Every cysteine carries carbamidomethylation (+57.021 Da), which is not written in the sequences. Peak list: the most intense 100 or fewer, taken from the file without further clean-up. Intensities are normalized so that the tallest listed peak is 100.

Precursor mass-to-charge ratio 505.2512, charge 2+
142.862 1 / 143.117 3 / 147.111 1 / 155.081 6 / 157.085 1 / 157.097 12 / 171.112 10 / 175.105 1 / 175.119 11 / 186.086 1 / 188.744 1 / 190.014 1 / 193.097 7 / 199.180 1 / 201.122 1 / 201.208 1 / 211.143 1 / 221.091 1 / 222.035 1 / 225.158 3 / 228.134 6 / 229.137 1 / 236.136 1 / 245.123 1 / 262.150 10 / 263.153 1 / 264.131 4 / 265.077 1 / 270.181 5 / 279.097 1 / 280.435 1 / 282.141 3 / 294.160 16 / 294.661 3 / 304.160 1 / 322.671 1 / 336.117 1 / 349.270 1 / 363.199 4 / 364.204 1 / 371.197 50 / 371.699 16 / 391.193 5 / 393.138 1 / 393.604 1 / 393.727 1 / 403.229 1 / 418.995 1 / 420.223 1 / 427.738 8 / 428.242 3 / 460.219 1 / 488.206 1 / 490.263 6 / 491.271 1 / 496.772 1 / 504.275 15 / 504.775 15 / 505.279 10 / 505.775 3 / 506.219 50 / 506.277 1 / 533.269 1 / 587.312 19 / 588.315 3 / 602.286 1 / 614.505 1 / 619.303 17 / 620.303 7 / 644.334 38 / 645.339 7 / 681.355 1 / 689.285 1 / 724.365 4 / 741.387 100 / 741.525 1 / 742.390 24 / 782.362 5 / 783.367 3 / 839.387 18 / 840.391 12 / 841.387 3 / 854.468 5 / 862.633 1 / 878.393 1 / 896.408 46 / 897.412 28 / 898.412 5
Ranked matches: {"LGGYDLESR": "near certain"}
Modifications: none
Molecular formula: C43H68N12O16
Precursor error: +0.2 ppm
Cleavages seen: 7 of 8
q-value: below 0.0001
Ion assignments:
y1: 175.119
y2: 262.150
y6: 782.362
y7: 839.387
y8: 896.408
b2: 171.112
b3: 228.134
b4: 391.193
b6: 619.303
y2-NH3: 245.123
y8-H2O: 878.393
b5-H2O: 488.206
a2: 143.117
a4: 363.199
internal GYD: 336.117
internal GGYD: 393.138
b3+i: 229.137
y2+i: 263.153
a4+i: 364.204
b6+i: 620.303
y6+i: 783.367
y7+i: 840.391
y7+2i: 841.387
y8+i: 897.412
y8+2i: 898.412
Likely also present: GVLPGPSVER/2 at m/z 505.78, with b2 157.097, b3 270.181, y2 304.160, y3 403.229, y4 490.263, y5 587.312, y6 644.334, y7 741.387, y8 854.468

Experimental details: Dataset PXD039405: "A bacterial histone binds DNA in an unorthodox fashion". Conditions of this sample: organism: Bdellovibrio bacteriovorus; material: cells; extract: whole cell extract; method: Q Exactive, HCD, 120 min gradient. enzyme=trypsin. Spectra were acquired by HCD fragmentation.